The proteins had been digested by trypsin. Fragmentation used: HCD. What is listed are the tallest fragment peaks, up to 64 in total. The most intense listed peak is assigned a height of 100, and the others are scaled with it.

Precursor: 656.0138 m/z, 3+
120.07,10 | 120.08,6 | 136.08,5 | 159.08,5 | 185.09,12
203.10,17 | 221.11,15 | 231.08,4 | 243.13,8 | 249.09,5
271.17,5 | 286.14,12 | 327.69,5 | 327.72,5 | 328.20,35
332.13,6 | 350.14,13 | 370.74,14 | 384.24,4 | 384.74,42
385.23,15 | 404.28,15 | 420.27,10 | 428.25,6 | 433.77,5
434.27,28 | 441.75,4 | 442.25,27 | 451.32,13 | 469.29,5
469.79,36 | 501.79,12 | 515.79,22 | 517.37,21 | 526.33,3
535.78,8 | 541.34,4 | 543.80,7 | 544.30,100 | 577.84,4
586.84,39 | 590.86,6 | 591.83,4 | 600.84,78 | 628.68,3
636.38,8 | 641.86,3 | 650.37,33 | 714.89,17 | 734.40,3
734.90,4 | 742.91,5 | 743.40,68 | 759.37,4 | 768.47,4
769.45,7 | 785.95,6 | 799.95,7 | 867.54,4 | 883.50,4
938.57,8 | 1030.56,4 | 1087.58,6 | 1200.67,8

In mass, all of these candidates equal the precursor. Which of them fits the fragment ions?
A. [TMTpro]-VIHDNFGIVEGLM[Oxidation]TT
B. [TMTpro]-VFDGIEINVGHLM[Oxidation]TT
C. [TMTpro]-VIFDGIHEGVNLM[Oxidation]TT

A
b and y ions that find a matching peak: 19 for A, 5 for B and 6 for C.

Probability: 99%
Fragment annotation:
120.07  y1
120.08  immonium F
203.10  y2-H2O
221.11  y2
231.08  int M[Oxidation]T-H2O
249.09  int M[Oxidation]T
286.14  int VEG
327.72  b3 2+
350.14  y3-H2O
385.23  b4 2+
404.28  b1
442.25  b5 2+
515.79  b6 2+
517.37  b2
535.78  b7-NH3 2+
544.30  b7 2+
591.83  b8-H2O 2+
600.84  b8 2+
641.86  b9-NH3 2+
650.37  b9 2+
714.89  b10 2+
734.40  b11-H2O 2+
734.90  b11-NH3 2+
743.40  b11 2+
769.45  b4
799.95  b12 2+
883.50  b5
1030.56  b6
1087.58  b7
1200.67  b8